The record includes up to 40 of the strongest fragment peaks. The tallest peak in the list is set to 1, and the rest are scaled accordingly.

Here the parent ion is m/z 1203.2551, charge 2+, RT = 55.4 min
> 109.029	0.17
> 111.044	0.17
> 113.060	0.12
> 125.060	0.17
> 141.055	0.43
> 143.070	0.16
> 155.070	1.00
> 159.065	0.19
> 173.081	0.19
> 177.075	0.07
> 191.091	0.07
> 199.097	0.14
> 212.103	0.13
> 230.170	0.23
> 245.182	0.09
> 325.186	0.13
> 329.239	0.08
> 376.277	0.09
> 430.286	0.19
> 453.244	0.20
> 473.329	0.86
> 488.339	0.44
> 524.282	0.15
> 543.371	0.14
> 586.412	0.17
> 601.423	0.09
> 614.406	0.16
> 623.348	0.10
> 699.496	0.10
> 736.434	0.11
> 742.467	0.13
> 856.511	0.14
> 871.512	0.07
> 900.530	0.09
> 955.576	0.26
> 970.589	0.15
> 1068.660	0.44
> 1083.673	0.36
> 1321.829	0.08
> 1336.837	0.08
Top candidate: (tmt)-VTIAQGGVLP(ox)NIQAVLLPK(tmt)
Estimated confidence: medium
Other contenders: none close
Precursor neutral mass: 2404.496 Da
Annotated peaks: 376.277: y1 +K(tmt), 473.329: y2 +P, 586.412: y3 +L, 699.496: y4 +L, 329.239: b1 +(tmt)-V, 430.286: b2 +T, 543.371: b3 +I, 614.406: b4 +A, 742.467: b5 +Q, 856.511: b7 +GG, 955.576: b8 +V, 1068.660: b9 +L, 230.170: intact tag

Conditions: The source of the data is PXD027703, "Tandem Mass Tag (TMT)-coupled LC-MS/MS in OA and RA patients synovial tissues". The sample originates from Homo sapiens. Protein digestion was performed with trypsin. Setup: Q Exactive, HCD.